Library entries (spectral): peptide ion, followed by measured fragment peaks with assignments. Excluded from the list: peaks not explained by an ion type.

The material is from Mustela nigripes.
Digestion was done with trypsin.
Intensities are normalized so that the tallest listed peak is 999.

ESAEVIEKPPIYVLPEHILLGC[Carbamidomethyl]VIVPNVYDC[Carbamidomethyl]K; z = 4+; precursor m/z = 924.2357
1. 199.07; 45 = b2-18
2. 201.09; 64 = int AE
3. 212.10; 123 = int PN
4. 270.11; 49 = b3-18
5. 288.12; 46 = b3
6. 307.14; 179 = y2
7. 311.17; 101 = int VPN
8. 399.15; 76 = b4-18
9. 417.16; 89 = b4
10. 422.17; 83 = y3
11. 448.20; 177 = y7^2+
12. 498.22; 95 = b5-18
13. 516.23; 117 = b5
14. 585.23; 144 = y4
15. 589.26; 113 = int PNVYD
16. 611.30; 48 = b6-18
17. 629.31; 70 = b6
18. 684.30; 73 = y5
19. 703.41; 49 = int PEHILL
20. 758.35; 57 = b7
21. 798.34; 84 = y6
22. 895.39; 999 = y7
23. 966.51; 50 = b17^2+
24. 994.46; 228 = y8
25. 1023.06; 67 = b18^2+
26. 1079.60; 77 = b19^2+
27. 1107.55; 121 = y9
28. 1136.14; 55 = b20^2+
29. 1136.63; 84 = b20^2+ iso1
30. 1164.64; 42 = b21^2+
31. 1244.66; 107 = b22^2+
32. 1294.19; 90 = b23^2+
33. 1423.67; 42 = y12
34. 1568.85; 45 = b14
Estimated confidence: firm

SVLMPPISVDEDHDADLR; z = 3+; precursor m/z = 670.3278
1. 175.12; 124 = y1
2. 183.15; 194 = int PI-28
3. 187.11; 637 = b2
4. 211.14; 79 = int PI
5. 288.20; 729 = y2
6. 300.19; 520 = b3
7. 308.20; 81 = int PPI
8. 474.27; 131 = y4
9. 589.29; 75 = y5
10. 636.28; 199 = y11^2+
11. 726.35; 274 = y6
12. 741.35; 385 = y13^2+
13. 789.87; 999 = y14^2+
14. 841.38; 74 = y7
15. 970.42; 103 = y8
16. 1085.45; 196 = y9
17. 1184.52; 90 = y10
18. 1271.55; 290 = y11
Estimated confidence: firm

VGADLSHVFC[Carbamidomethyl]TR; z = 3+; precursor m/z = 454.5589
1. 175.12; 660 = y1
2. 244.09; 960 = int GAD
3. 410.20; 605 = y6^2+
4. 436.20; 353 = y3
5. 567.78; 355 = y9^2+
6. 583.27; 858 = y4
7. 631.81; 614 = y11^2+
8. 682.34; 995 = y5
9. 819.40; 525 = y6
10. 906.42; 999 = y7
Estimated confidence: firm

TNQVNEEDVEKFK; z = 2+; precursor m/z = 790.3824
1. 200.14; 127 = int QV-28
2. 216.10; 446 = b2
3. 228.14; 85 = int QV
4. 243.11; 113 = int NQ
5. 294.18; 235 = y2
6. 327.13; 158 = b3-17
7. 344.16; 624 = b3
8. 422.28; 258 = y3
9. 443.22; 100 = b4
10. 488.16; 106 = int NEED
11. 551.32; 143 = y4
12. 650.39; 217 = y5
13. 673.83; 109 = y11-18^2+
14. 674.33; 242 = y11-17^2+
15. 765.42; 155 = y6
16. 781.87; 85 = p-17^2+
17. 894.45; 232 = y7
18. 1023.50; 223 = y8
19. 1120.52; 185 = y9-17
20. 1137.54; 999 = y9
21. 1236.62; 569 = y10
22. 1347.64; 213 = y11-17
23. 1364.68; 140 = y11
Estimated confidence: firm